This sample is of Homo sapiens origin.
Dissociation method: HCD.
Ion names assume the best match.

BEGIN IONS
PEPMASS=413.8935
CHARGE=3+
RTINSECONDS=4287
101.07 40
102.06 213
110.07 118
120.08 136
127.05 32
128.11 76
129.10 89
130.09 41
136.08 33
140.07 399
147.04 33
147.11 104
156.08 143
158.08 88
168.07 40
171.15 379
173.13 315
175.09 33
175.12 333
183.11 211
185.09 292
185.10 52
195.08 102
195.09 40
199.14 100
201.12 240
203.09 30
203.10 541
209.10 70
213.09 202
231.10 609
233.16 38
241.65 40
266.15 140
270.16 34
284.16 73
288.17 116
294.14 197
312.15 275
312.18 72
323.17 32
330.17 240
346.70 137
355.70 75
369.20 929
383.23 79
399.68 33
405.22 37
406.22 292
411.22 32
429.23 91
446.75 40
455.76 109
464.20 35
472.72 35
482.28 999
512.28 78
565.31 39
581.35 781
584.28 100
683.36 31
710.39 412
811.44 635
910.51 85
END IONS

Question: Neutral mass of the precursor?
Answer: The m/z less the proton mass (1.00728), all multiplied by 3, is 1238.659 Da.

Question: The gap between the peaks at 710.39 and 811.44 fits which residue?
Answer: The spacing of 101.05 matches threonine (T), whose residue mass is 101.05.

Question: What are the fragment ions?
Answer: 175.12 (y1 +R), 312.18 (y2 +H), 369.20 (y3 +G), 185.10 (y3++), 482.28 (y4 +L), 241.65 (y4++), 581.35 (y5 +V), 710.39 (y6 +E), 355.70 (y6++), 811.44 (y7 +T), 406.22 (y7++), 910.51 (y8 +V), 455.76 (y8++), 231.10 (b2 +ET), 330.17 (b3 +V), 429.23 (b4 +V), 346.70 (y6-H2O++), 446.75 (y8-H2O++), 213.09 (b2-H2O), 312.15 (b3-H2O), 411.22 (b4-H2O), 102.06 (a1), 203.10 (a2), 171.15 (VV-CO internal), 173.13 (TV-CO internal), 183.11 (TV-H2O internal), 195.09 (GH internal), 199.14 (VV internal), 201.12 (TV internal), 110.07 (immonium H)

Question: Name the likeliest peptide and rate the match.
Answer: ETVVTEVLGHR (very strong)

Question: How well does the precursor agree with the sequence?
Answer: The error is -2.6 ppm relative to the theoretical m/z of 413.8946.

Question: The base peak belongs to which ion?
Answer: Ion: y4. m/z: 482.28. Corresponds to the last 4 residues (LGHR), charge 1+.